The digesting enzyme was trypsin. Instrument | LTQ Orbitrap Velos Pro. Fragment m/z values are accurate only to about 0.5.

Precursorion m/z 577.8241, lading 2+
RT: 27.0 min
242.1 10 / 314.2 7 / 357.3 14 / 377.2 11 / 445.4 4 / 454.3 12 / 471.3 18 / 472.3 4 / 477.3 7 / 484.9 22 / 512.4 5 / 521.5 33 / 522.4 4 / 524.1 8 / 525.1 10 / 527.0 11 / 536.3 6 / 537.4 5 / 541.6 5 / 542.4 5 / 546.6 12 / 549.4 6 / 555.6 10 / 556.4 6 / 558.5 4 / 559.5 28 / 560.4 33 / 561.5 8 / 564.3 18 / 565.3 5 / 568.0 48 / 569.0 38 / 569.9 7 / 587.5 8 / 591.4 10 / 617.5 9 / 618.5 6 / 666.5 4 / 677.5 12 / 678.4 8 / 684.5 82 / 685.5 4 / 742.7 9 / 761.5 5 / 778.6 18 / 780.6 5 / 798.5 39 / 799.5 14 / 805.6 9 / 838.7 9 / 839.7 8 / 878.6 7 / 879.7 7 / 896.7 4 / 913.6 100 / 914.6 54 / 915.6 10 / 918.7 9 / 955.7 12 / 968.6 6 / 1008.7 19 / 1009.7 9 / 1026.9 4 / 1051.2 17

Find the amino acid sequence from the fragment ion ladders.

Precursor m/z 577.8241 at 2+ works out to 1153.634 Da neutral mass.

y series read C-terminus first; origin at water plus a proton (19.018):
y ion 377.2: +358.2 = a gap (residues unknown)
y ion 587.5: +210.3 = tentatively L/I + P, order unknown
y ion 684.5: +97.0 = P
y ion 798.5: +114.0 = N
y ion 913.6: +115.1 = D
Subtracting the last y ion from MH+: 241.0 = tentatively K/Q + L/I, order unknown

For the b series, read from the N-terminus and start from a proton (1.007):
b2 242.1: +241.1 = tentatively K/Q + L/I, order unknown
b3 357.3: +115.2 = D
b4 471.3: +114.0 = N
b ion 778.6: +307.3 = tentatively C(+57.02) + F, or C(+57.02) + M(+15.99), order unknown
b ion 879.7: +101.1 = T
b ion 1008.7: +129.0 = E
Difference between MH+ less water and the last b ion: 127.9 = K/Q

What the steps support is <gap 241.1>DNP<gap 210.3>TE(K/Q); they leave the rest open.

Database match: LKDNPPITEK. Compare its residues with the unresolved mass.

241.1: LK, 241.179 by calculation
210.3: PI, 210.137 by calculation
Its calculated mass is 1153.634 Da, and the precursor gives 1153.634.

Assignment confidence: 99%
Ions assigned: 913.6 y8; 684.5 y6; 914.6 y8 isotope; 798.5 y7; 521.5 y9++; 1008.7 b9; 471.3 b4; 778.6 b7; 799.5 y7 isotope; 357.3 b3; 454.3 b4-NH3; 377.2 y3; 242.1 b2; 1009.7 b9 isotope; 587.5 y5; 879.7 b8; 780.6 y7-H2O; 761.5 b7-NH3; 685.5 y6 isotope; 666.5 y6-H2O